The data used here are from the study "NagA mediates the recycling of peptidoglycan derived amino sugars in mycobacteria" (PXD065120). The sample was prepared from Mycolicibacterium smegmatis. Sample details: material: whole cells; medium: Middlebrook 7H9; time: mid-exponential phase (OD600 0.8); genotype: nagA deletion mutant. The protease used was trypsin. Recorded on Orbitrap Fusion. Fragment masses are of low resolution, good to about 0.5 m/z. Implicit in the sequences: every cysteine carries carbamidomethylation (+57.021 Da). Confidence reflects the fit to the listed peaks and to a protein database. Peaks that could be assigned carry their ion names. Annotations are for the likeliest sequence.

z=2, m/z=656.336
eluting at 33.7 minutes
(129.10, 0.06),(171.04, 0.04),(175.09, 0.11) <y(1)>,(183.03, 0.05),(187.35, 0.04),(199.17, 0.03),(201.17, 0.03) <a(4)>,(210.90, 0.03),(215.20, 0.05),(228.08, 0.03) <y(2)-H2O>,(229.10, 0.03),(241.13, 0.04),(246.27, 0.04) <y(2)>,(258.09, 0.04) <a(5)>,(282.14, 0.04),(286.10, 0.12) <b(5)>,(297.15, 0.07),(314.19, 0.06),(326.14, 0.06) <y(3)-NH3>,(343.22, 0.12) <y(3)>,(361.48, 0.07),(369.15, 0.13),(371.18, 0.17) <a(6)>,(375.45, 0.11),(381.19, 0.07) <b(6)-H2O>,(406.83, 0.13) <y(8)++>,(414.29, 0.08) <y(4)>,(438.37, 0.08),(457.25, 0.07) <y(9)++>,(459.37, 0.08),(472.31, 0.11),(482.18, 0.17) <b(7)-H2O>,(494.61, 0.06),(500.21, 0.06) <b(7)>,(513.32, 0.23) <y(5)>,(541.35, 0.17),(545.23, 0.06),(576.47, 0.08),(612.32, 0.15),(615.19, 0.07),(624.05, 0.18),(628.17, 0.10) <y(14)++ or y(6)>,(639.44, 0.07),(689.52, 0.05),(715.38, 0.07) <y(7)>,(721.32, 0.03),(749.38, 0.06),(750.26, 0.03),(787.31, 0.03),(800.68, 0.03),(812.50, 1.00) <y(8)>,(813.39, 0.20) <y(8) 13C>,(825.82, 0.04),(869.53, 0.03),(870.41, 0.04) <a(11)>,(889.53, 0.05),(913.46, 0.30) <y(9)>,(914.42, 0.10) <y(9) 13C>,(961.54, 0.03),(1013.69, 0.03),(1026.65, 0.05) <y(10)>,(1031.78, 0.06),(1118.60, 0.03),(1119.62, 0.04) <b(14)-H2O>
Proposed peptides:
  GGGGGLTPSDVAPAR | 0.99
Mods: none
Calculated monoisotopic mass: 1310.6579 Da
Cleavages seen: 9 of 14
Organism: Mycolicibacterium smegmatis